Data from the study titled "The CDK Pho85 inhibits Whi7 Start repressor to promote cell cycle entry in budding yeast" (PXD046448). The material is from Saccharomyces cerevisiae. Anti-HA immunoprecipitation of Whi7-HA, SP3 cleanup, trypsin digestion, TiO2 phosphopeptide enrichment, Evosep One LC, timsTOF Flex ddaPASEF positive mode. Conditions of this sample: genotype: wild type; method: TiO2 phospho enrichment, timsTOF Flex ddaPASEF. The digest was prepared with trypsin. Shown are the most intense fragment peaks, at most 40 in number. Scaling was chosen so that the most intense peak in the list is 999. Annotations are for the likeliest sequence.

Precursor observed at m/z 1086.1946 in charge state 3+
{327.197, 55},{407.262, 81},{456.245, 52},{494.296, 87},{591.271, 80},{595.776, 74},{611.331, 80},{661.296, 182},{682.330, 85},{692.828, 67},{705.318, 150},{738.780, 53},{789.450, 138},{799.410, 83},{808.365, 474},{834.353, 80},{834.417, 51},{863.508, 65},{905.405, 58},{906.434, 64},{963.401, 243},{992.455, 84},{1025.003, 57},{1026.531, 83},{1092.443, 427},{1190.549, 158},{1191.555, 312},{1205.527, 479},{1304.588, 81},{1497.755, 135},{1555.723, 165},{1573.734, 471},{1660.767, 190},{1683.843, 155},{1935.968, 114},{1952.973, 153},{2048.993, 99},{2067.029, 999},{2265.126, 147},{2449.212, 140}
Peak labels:
591.271 y5
705.318 y6 +N
834.353 y7 +E
963.401 y8 +E
1092.443 y9 +E
1205.527 y10 +I
1304.588 y11 +V
1573.734 y14 +PTA
1660.767 y15 +S
2067.029 y19
2265.126 y21 +PT
2449.212 y23 +PS
661.296 b6
808.365 b7 +F
905.405 b8 +P
992.455 b9 +S
1190.549 b11 +PT
595.776 b11++
692.828 b13++ +PP
1497.755 b14 +L
1683.843 b16 +VS
1952.973 b19 +PTA
1026.531 b20++ +V
1555.723 y14-H2O
2048.993 y19-H2O
1025.003 y19-H2O++
1935.968 b19-NH3
407.262 int PPLV
494.296 int PPLVS
Match: SKNAEMFPSPTPPLVSPTAVIEEENDDSVR
How sure: near certain, 99%
Next best: none found
PTMs: none
Protein's organism: Saccharomyces cerevisiae
Measured neutral mass: 3255.562 Da